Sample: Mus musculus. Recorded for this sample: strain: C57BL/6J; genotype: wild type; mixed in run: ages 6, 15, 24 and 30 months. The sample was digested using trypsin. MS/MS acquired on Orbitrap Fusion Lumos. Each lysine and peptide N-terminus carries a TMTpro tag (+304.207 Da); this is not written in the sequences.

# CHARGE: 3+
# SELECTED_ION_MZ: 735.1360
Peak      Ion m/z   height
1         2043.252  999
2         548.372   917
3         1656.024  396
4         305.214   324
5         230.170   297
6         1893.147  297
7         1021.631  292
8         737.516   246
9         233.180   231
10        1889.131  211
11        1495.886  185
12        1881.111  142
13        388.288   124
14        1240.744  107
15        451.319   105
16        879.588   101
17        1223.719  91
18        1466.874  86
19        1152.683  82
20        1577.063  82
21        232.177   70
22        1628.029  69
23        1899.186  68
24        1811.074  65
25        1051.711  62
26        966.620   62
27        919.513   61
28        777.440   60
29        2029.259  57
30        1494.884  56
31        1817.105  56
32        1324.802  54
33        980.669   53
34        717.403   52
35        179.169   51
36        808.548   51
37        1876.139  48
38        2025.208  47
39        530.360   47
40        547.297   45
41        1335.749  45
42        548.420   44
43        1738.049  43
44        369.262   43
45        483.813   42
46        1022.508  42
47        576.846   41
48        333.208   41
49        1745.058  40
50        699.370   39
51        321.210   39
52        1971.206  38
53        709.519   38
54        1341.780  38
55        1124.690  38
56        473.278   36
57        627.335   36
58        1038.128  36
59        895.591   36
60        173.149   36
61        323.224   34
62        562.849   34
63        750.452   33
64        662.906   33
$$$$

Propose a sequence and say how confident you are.
KAASGEAKPK
Certainty: near certain

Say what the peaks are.
305.214 -> whole tag | 369.262 -> b1++ | 451.319 -> y1 | 483.813 -> b4++ | 530.360 -> y2-H2O | 548.372 -> y2 | 576.846 -> b6++ | 662.906 -> y7++ | 709.519 -> a1 | 737.516 -> b1 | 808.548 -> b2 | 879.588 -> b3 | 966.620 -> b4 | 980.669 -> y3 | 1051.711 -> y4 | 1124.690 -> a6 | 1152.683 -> b6 | 1223.719 -> b7 | 1324.802 -> y7 | 1466.874 -> y9 | 1628.029 -> a8 | 1656.024 -> b8

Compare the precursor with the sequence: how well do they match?
Taking 735.1354 as the calculated m/z, the error equals +0.9 ppm.

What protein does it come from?
Histone H1.4 (H1-4, P43274), residues 110 to 119; number of other genes with the same peptide: 3.